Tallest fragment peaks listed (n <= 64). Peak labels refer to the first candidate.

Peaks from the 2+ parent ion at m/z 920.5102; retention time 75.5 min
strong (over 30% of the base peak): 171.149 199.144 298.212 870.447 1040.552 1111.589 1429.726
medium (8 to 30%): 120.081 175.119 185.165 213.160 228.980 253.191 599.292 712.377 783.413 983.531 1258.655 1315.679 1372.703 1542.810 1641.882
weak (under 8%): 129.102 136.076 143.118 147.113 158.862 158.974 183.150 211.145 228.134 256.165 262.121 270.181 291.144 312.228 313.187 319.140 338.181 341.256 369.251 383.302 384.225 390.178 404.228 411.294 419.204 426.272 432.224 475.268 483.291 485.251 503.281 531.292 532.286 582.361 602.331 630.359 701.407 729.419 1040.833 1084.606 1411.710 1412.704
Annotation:
| m/z | ion |
|---|---|
| 175.119 | y1 |
| 338.181 | y2 |
| 485.251 | y3 |
| 599.292 | y4 |
| 712.377 | y5 |
| 783.413 | y6 |
| 870.447 | y7 |
| 983.531 | y8 |
| 1040.552 | y9 |
| 1111.589 | y10 |
| 1258.655 | y11 |
| 1315.679 | y12 |
| 1372.703 | y13 |
| 1429.726 | y14 |
| 1542.810 | y15 |
| 1641.882 | y16 |
| 199.144 | b2 |
| 298.212 | b3 |
| 411.294 | b4 |
| 582.361 | b7 |
| 1411.710 | y14-H2O |
| 1412.704 | y14-NH3 |
| 171.149 | a2 |
| 383.302 | a4 |
| 185.165 | internal-VL-CO |
| 213.160 | internal-VL |
| 228.134 | internal-LN |
| 262.121 | internal-NF |
| 270.181 | internal-VLG |
| 312.228 | internal-VVL |
| 319.140 | internal-GGGF |
| 369.251 | internal-VVLG |
| 120.081 | Imm-F |
| 136.076 | Imm-Y |
Candidates: {"VVVLGGGFAGLSALNFYR": "99%"}
Theoretical neutral mass: 1839.0043 Da
Mass error: +0.8 ppm
Matched intensity: 86%
Bonds covered: 16 of 17
Observed mass: 1839.006 Da
Residues the ladder does not order: none

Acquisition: Sample details: organism: Metallosphaera javensis; material: whole cells; treatment: none (host monoculture). Proteins were cut into peptides with trypsin. The spectra come from Orbitrap Exploris 480, and fragmentation was by HCD.